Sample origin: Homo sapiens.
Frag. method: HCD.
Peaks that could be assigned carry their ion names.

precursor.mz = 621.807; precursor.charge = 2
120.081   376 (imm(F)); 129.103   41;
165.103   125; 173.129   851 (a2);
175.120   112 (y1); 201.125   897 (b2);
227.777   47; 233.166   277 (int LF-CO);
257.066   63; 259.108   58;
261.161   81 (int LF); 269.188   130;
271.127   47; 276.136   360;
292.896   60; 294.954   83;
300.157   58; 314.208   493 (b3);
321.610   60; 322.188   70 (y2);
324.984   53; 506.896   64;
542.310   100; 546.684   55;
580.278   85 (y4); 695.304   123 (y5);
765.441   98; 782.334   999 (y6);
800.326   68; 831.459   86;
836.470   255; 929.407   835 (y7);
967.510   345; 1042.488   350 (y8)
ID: SLLFSDEEFR (very high)
Mods: none; Elemental formula: C56H83N13O19; Theoretical neutral mass: 1241.5928 Da; Protein match: B-cell lymphoma 6 protein (BCL6, P41182); Taxon: Homo sapiens; Order not fixed by the main ion series: S1-L2